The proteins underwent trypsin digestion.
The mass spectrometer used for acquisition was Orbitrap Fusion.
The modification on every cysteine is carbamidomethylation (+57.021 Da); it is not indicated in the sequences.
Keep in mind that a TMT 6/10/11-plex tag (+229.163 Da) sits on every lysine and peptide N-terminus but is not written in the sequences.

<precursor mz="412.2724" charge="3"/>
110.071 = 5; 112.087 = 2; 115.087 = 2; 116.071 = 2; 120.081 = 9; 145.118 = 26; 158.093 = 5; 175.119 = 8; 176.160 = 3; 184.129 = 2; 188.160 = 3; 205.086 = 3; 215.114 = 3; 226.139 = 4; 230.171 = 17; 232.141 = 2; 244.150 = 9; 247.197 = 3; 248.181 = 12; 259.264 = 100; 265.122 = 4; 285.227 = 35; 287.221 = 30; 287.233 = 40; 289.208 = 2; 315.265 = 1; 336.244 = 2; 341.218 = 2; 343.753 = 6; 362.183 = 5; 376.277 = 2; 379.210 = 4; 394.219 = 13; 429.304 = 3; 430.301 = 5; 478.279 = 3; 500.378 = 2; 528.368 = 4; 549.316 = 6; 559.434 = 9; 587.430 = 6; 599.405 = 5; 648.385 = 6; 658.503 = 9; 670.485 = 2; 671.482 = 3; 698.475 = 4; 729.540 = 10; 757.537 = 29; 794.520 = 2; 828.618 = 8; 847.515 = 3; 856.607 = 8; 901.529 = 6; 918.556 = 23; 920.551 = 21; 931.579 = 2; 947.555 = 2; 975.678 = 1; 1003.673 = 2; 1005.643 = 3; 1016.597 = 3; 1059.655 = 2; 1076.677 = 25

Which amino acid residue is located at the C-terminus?
That is arginine (R).

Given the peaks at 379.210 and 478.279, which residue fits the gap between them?
The distance between the peaks is 99.069, which fits the residue mass of valine (V), 99.068.

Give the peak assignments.
757.537 b3+
230.171 cleaved tag
729.540 a3+
559.434 a1+
120.081 imm(F)
658.503 a2+
856.607 b4+
175.119 y1+
648.385 y6+
587.430 b1+
549.316 y5+
343.753 b2++
158.093 y1-NH3+
362.183 y3-NH3+
379.210 y3+
478.279 y4+
215.114 y2-NH3+
232.141 y2+
112.087 imm(R-NH3)
1003.673 b5+
975.678 a5+

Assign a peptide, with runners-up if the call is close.
KVAVFGR - firm

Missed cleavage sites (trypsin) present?
The peptide has 1, after K1.

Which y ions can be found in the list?
y1, y2, y3, y4, y5 and y6.

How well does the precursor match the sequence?
Using the theoretical m/z of 412.2727, one obtains an error of -0.8 ppm.